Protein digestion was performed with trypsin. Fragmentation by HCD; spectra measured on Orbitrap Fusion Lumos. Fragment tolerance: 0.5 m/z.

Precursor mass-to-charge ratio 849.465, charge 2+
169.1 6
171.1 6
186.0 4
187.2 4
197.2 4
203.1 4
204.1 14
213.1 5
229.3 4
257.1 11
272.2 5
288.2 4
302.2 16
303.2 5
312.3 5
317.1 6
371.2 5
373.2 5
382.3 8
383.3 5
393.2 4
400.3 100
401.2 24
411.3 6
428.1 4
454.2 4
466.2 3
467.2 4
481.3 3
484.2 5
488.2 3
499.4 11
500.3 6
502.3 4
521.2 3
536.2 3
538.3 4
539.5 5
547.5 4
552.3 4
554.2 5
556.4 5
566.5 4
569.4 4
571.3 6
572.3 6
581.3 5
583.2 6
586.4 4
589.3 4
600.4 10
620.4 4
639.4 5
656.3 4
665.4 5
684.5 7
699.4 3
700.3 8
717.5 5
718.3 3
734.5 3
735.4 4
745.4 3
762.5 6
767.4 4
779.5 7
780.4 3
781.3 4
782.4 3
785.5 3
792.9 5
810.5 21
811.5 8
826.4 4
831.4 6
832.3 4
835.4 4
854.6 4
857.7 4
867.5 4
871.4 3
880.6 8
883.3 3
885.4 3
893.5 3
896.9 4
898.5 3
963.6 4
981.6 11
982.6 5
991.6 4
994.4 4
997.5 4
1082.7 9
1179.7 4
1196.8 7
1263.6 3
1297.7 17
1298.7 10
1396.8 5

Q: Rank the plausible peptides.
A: GLMVTNTGNPITVPVGK
Chance of being right: 0.98

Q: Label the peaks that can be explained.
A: 171.1 b2; 204.1 y2; 302.2 b3; 303.2 y3; 373.2 a4; 382.3 y4-H2O; 400.3 y4; 401.2 b4; 484.2 b5-H2O; 499.4 y5; 502.3 b5; 600.4 y6; 700.3 b7-NH3; 717.5 b7; 810.5 y8; 811.5 y8 isotope; 871.4 b9-NH3; 963.6 y10-H2O; 981.6 y10; 982.6 y10 isotope; 1082.7 y11; 1179.7 y12-NH3; 1196.8 y12; 1297.7 y13; 1298.7 b13; 1396.8 y14

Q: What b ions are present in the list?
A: b2, b3, b4, b5, b7 and b13.

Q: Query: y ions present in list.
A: y2, y3, y4, y5, y6, y8, y10, y11, y12, y13 and y14.

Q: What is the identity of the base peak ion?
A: That peak, m/z 400.3, is y4: the last 4 residues (PVGK), charge 1+.